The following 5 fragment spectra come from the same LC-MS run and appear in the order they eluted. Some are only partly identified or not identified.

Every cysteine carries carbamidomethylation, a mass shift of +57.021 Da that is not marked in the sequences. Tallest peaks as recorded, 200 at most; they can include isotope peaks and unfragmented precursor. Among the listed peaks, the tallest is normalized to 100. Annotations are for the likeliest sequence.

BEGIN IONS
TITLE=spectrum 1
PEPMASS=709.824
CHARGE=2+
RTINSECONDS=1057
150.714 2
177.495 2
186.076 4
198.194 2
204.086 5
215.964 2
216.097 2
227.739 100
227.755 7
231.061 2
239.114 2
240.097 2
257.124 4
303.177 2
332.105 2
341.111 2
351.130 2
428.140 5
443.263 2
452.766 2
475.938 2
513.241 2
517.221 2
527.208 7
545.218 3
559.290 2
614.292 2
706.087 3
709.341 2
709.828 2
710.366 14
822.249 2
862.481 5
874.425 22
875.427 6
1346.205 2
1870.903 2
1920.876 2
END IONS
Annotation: y8 (874.425), b2 (231.061), b5 (545.218), b3-18 (341.111), b4-18 (428.140), b5-18 (527.208), parent^2 (709.828), y8+i (875.427)
Likeliest peptide: DDQSVPANETSQK
Confidence: 0.60
Other contenders: something unlisted (prob. 0.40)

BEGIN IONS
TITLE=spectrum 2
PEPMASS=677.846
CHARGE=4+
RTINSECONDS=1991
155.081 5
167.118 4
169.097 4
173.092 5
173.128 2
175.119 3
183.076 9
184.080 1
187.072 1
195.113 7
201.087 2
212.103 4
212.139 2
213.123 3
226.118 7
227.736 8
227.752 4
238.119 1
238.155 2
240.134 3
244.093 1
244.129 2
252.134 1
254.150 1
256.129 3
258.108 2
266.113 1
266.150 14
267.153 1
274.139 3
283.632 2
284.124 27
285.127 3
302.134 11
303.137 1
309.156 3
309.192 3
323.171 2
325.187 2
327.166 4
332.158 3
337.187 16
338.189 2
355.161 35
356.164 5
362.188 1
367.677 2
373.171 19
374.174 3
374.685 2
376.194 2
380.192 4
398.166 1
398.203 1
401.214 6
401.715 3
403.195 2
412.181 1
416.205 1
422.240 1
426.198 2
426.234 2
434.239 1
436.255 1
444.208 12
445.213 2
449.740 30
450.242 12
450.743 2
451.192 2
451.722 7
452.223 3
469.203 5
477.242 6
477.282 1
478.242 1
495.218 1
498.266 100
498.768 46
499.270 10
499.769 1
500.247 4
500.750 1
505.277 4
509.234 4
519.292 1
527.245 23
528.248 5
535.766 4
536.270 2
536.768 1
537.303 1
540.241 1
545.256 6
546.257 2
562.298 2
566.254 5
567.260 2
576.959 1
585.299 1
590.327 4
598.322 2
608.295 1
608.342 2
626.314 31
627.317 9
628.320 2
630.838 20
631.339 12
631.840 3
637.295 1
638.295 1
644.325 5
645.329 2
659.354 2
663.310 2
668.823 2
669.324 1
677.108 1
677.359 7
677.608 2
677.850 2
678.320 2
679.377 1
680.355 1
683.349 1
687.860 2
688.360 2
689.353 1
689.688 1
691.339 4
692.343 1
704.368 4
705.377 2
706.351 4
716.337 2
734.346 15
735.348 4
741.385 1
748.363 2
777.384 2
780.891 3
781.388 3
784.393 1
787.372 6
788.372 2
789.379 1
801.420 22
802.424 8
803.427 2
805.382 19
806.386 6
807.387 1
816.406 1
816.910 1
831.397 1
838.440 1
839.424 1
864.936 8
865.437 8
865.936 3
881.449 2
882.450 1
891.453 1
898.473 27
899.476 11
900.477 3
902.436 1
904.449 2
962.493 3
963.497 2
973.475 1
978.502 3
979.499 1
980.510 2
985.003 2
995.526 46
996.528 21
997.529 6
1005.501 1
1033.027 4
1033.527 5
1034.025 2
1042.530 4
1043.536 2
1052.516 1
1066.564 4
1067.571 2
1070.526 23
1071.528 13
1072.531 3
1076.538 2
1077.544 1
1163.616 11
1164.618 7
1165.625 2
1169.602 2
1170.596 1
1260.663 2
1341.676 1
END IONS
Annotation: y1 (175.119), y3 (376.194), y4 (477.242), y5 (590.327), y6 (704.368), y7 (801.420), y7^2 (401.214), y8 (898.473), y8^2 (449.740), y9 (995.526), y9^2 (498.266), y10 (1066.564), y11 (1163.616), y12 (1260.663), y12^2 (630.838), y13^2 (659.354), y14^2 (687.860), y16^2 (780.891), y17^2 (816.406), y18^2 (864.936), y22^2 (1033.027), b2 (201.087), b3 (302.134), b4 (373.171), b5 (444.208), b6 (545.256), b7 (644.325), b11 (980.510), y7-17 (784.393), y8-17 (881.449), y9-17 (978.502), b2-18 (183.076), b3-18 (284.124), b4-18 (355.161), b5-18 (426.198), b6-18 (527.245), b7-18 (626.314), b10-18 (891.453), b11-18 (962.493), a2 (173.092), a3 (274.139), parent^4 (677.850), internal GP (155.081), internal PP-28 (167.118), internal PA (169.097), internal GE (187.072), internal PP (195.113), internal PN (212.103), internal PAG (226.118), internal PAA (240.134), internal GEG (244.093), internal ATA (244.129), internal GPP (252.134), internal AGE (258.108), internal PPA (266.150), internal PPN (309.156), internal GPPA (323.171), internal PNL (325.187), internal PPAA (337.187), internal PAGEG (412.181), internal PPNL (422.240), internal PNLT (426.234), internal PPAAP (434.239), internal PAGEGG (469.203), internal PPAAPA (505.277), internal PPPNL (519.292), b2-18+i (184.080), internal PPA+i (267.153), b3-18+i (285.127), b3+i (303.137), internal PPAA+i (338.189), b4-18+i (356.164), b4+i (374.174), y7^2+i (401.715), b5+i (445.213), y8^2+i (450.242), y8^2+2i (450.743), y4+i (478.242), y9^2+i (498.768), y9^2+2i (499.270), y9^2+3i (499.769), b6-18+i (528.248), b6+i (546.257), b7-18+i (627.317), b7-18+2i (628.320), y12^2+i (631.339), y12^2+2i (631.840), b7+i (645.329), y14^2+i (688.360), y6+i (705.377), y16^2+i (781.388), y7+i (802.424), y7+2i (803.427), y17^2+i (816.910), y18^2+i (865.437), y18^2+2i (865.936), y8-17+i (882.450), y8+i (899.476), y8+2i (900.477), b11-18+i (963.497), y9-17+i (979.499), y9+i (996.528), y9+2i (997.529), y22^2+i (1033.527), y22^2+2i (1034.025), y10+i (1067.571), y11+i (1164.618), y11+2i (1165.625)
Likeliest peptide: (+42.01)-SATAATVPPAAPAGEGGPPAPPPNLTSNR
Confidence: 0.99
Other contenders: none
Monoisotopic mass: 2707.3566 Da
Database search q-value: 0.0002

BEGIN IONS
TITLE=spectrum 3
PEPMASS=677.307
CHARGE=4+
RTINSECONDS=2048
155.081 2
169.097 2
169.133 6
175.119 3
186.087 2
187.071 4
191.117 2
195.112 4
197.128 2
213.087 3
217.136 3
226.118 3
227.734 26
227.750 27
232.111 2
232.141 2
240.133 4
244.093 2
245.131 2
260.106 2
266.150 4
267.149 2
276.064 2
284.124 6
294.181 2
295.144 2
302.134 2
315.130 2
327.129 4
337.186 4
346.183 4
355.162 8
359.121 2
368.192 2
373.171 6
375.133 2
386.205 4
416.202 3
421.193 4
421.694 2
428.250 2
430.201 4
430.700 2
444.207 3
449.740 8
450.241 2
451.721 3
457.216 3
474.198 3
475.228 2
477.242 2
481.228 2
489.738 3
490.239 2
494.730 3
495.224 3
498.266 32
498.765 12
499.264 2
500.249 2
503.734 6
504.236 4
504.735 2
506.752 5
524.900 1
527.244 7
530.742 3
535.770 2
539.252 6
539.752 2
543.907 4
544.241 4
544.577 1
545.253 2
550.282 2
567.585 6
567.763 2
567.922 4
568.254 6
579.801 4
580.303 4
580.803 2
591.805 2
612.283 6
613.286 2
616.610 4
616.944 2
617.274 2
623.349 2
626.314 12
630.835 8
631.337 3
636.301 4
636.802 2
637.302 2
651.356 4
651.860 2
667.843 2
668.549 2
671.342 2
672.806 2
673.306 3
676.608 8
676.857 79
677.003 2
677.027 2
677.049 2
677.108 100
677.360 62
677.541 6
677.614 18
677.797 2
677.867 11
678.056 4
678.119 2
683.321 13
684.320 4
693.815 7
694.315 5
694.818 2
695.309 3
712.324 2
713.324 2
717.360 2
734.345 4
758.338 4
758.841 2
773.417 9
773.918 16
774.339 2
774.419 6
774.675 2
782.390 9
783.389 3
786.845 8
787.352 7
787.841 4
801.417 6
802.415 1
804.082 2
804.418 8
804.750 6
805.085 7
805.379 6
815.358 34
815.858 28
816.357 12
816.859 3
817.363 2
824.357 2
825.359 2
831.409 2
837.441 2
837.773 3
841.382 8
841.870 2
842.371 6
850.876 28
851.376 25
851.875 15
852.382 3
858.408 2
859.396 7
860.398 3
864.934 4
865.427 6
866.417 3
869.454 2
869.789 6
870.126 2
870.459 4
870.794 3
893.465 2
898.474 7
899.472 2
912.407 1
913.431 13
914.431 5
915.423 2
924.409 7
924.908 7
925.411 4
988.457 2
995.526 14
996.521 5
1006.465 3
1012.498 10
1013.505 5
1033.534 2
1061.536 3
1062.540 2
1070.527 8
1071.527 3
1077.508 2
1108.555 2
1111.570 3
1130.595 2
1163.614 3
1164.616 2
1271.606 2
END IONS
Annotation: y1 (175.119), y2 (232.141), y3 (346.183), y4 (475.228), y5 (612.283), y6 (683.321), y7 (782.390), y8 (913.431), y8^2 (457.216), y9 (1012.498), y9^2 (506.752), y10 (1111.570), y11 (1271.606), y11^2 (636.301), y12^2 (693.815), y13^2 (758.338), y14^2 (786.845), y14^3 (524.900), y15^2 (815.358), y15^3 (543.907), y16^2 (850.876), y16^3 (567.585), y17^2 (924.409), y17^3 (616.610), y21^3 (774.339), b3 (386.205), b6 (712.324), b7 (859.396), b7^2 (430.201), b8 (1006.465), b8^2 (503.734), b9 (1077.508), b9^2 (539.252), b10^2 (567.763), y16-18^2 (841.870), b2-18 (240.133), b3-18 (368.192), b7-18 (841.382), b7-17 (842.371), b7-18^2 (421.193), b8-18 (988.457), b8-18^2 (494.730), b8-17^2 (495.224), b9-17^2 (530.742), parent-18^4 (672.806), internal AGG (186.087), internal GE (187.071), internal PD (213.087), internal QP (226.118), internal CV-28 (232.111), internal EN (244.093), internal CV (260.106), internal FF-28 (267.149), internal DC (276.064), internal FF (295.144), internal AGGE (315.130), internal PDN (327.129), internal GGED (359.121), internal DCV (375.133), internal PDNF (474.198), b7-18^2+i (421.694), b7^2+i (430.700), b8^2+i (504.236), b8^2+2i (504.735), b9^2+i (539.752), y15^3+i (544.241), y15^3+2i (544.577), y16^3+i (567.922), y16^3+2i (568.254), y5+i (613.286), y17^3+i (616.944), y17^3+2i (617.274), y11^2+i (636.802), y11^2+2i (637.302), y6+i (684.320), y12^2+i (694.315), y12^2+2i (694.818), y13^2+i (758.841), y21^3+i (774.675), y7+i (783.389), y14^2+i (787.352), y15^2+i (815.858), y15^2+2i (816.357), y15^2+3i (816.859), y16^2+i (851.376), y16^2+2i (851.875), y16^2+3i (852.382), b7+i (860.398), y8+i (914.431), y17^2+i (924.908), y17^2+2i (925.411), y9+i (1013.505)
Likeliest peptide: EKQPDNFFAGGEDCVVMVAHENGR
Confidence: 0.99
Other contenders: none
Monoisotopic mass: 2705.1962 Da
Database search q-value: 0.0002

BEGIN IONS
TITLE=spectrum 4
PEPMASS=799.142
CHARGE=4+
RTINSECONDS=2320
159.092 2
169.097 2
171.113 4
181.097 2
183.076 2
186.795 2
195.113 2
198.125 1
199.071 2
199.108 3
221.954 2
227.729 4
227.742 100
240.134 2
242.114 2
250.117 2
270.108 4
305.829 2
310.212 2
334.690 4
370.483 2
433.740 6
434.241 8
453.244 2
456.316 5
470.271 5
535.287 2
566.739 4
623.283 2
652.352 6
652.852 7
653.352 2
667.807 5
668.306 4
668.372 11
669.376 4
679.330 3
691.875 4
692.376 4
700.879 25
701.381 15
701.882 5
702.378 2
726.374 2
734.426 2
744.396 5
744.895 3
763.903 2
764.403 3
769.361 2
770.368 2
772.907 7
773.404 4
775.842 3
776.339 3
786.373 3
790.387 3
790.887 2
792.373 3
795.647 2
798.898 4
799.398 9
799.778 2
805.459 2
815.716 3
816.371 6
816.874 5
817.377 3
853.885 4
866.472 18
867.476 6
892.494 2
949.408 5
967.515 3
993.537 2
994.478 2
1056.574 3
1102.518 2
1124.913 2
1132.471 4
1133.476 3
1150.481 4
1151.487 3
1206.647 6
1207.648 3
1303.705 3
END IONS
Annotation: y4 (470.271), y6 (668.372), y6^2 (334.690), y8 (866.472), y8^2 (433.740), y9 (967.515), y12 (1206.647), y13 (1303.705), y13^2 (652.352), y14^2 (700.879), y15^2 (744.396), y16^2 (772.907), b3 (242.114), b10 (949.408), b13 (1150.481), y4-17 (453.244), y14-18^2 (691.875), y16-18^2 (763.903), b13-18 (1132.471), internal PAA (240.134), internal PPPAA (434.241), internal PPPAAT (535.287), y13^2+i (652.852), y13^2+2i (653.352), y6+i (669.376), y14-18^2+i (692.376), y14^2+i (701.381), y14^2+2i (701.882), y14^2+3i (702.378), y15^2+i (744.895), y16-18^2+i (764.403), y16^2+i (773.404), y8+i (867.476), b13-18+i (1133.476), b13+i (1151.487), y12+i (1207.648)
Likeliest peptide: SPGAFDMSGVGGSLAESVGSPPPAATPTPTPPTR
Confidence: 0.90
Other contenders: none
Monoisotopic mass: 3192.5397 Da
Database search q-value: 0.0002

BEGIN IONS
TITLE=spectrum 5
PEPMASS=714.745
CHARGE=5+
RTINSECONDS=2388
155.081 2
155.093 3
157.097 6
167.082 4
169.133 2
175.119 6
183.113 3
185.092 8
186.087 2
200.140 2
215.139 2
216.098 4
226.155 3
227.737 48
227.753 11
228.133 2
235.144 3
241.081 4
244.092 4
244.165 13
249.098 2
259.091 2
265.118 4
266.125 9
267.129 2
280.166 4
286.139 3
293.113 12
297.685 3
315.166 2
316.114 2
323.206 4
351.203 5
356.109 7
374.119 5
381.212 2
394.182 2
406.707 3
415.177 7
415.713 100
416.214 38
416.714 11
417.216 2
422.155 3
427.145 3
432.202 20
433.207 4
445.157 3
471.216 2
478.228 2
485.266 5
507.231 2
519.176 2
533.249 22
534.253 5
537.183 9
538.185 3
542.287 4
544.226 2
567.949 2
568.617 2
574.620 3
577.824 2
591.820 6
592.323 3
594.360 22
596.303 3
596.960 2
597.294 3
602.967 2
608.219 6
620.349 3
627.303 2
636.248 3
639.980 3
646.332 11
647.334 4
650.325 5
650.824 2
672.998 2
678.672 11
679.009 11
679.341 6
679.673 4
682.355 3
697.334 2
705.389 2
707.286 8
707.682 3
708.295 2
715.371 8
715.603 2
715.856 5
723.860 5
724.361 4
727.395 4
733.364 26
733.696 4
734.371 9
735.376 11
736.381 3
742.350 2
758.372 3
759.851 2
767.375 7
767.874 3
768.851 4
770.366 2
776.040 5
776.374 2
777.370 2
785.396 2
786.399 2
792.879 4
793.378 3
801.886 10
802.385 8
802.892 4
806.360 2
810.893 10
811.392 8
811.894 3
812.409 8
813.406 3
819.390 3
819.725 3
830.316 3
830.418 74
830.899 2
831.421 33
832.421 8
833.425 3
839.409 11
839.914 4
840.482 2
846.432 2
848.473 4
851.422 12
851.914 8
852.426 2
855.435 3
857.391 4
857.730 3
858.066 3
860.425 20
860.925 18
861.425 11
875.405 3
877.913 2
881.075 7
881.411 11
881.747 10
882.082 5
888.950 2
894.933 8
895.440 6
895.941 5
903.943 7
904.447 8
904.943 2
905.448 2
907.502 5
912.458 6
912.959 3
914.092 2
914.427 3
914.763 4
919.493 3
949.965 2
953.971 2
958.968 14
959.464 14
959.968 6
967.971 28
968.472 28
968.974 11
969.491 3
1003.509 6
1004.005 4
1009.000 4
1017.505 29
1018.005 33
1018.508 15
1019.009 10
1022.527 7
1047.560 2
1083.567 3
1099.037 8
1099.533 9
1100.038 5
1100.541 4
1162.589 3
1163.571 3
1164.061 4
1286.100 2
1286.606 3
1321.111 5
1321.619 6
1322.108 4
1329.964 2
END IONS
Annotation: y1 (175.119), y3 (432.202), y4 (533.249), y5 (646.332), y6 (733.364), y7 (830.418), y7^2 (415.713), y13^2 (768.851), b2 (266.125), b3 (394.182), b5 (620.349), b6 (735.376), b8 (919.493), b9 (1047.560), b10 (1162.589), b11^2 (650.325), b12^2 (723.860), b13^2 (767.375), b14^2 (810.893), b15^2 (860.425), b16^2 (903.943), b16^3 (602.967), b17^2 (967.971), b18^2 (1017.505), b18^3 (678.672), b19^2 (1099.037), b20^3 (776.040), b22^3 (857.391), b23^2 (1321.111), b23^3 (881.075), b24^3 (914.092), y3-17 (415.177), y7-18 (812.409), y7-18^2 (406.707), y8-17 (912.458), y13-18^2 (759.851), b2-17 (249.098), b13-18^2 (758.372), b14-18^2 (801.886), b15-18^2 (851.422), b16-18^2 (894.933), b17-18^2 (958.968), b18-17^2 (1009.000), internal PS-28 (157.097), internal PS-18 (167.082), internal PS (185.092), internal IT (215.139), internal SQ (216.098), internal EE-18 (241.081), internal QD (244.092), internal EE (259.091), internal YE-28 (265.118), internal DAV (286.139), internal YE (293.113), internal VSQ (315.166), internal EDA (316.114), internal EED-18 (356.109), internal EED (374.119), internal YEE (422.155), internal EEDA (445.157), internal SQVY (478.228), internal YEED (537.183), b2+i (267.129), y7^2+i (416.214), y7^2+2i (416.714), y7^2+3i (417.216), y3+i (433.207), y4+i (534.253), internal YEED+i (538.185), y5+i (647.334), b11^2+i (650.824), b18^3+i (679.009), b18^3+2i (679.341), b18^3+3i (679.673), b12^2+i (724.361), y6+i (734.371), b6+i (736.381), b13^2+i (767.874), b20^3+i (776.374), b14-18^2+i (802.385), b14-18^2+2i (802.892), b14^2+i (811.392), b14^2+2i (811.894), y7-18+i (813.406), y7+i (831.421), y7+2i (832.421), y7+3i (833.425), b22^3+i (857.730), b22^3+2i (858.066), b15^2+i (860.925), b15^2+2i (861.425), b23^3+i (881.411), b23^3+2i (881.747), b23^3+3i (882.082), b16-18^2+i (895.440), b16-18^2+2i (895.941), b16^2+i (904.447), b16^2+2i (904.943), b16^2+3i (905.448), b24^3+i (914.427), b24^3+2i (914.763), b17-18^2+i (959.464), b17-18^2+2i (959.968), b17^2+i (968.472), b17^2+2i (968.974), b18^2+i (1018.005), b18^2+2i (1018.508), b18^2+3i (1019.009), b19^2+i (1099.533), b19^2+2i (1100.038), b19^2+3i (1100.541), b23^2+i (1321.619)
Likeliest peptide: HQQLLDLAQDHFSSVSQVYEEDAVPSITPCR
Confidence: 0.99
Other contenders: none
Monoisotopic mass: 3568.6893 Da
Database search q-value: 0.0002
Probably co-isolated: QVAVSELLENVGQVNEQDGGAQPGPVPK (4+), giving b2 (228.133), y2 (244.165), y6 (594.360), b7 (727.395), b8 (840.482), y10 (907.502), y11 (1022.527), b10 (1083.567)

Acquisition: Protein digestion was performed with trypsin. Fragmentation type: HCD.